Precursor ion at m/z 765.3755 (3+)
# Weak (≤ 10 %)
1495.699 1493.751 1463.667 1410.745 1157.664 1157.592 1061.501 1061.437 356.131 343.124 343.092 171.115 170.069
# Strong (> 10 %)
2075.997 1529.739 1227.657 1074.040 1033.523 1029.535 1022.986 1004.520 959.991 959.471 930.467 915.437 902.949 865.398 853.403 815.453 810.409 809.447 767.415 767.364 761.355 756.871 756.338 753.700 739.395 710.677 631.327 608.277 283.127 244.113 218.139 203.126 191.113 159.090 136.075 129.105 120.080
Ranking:
* FAGTLVNENRFDEALGHFEK	0.90
PTMs: none
Formula: C103H152N28O32
Calculated mass: 2293.1127 Da
Precursor error: -3.5 ppm
Matched intensity: 20%
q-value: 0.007
Stretches of unproven order: G3-T4, N7-D12, E13-K20
Fragment ions: 120.080 imm. F, 853.403 y14(2+), 902.949 y15(2+), 930.467 y8, 959.471 y16(2+), 1074.040 y19(2+), 2075.997 y18

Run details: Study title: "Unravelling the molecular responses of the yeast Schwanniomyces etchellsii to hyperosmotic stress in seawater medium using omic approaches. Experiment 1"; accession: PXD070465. The sample was digested using trypsin. Instrument used: TripleTOF 6600+.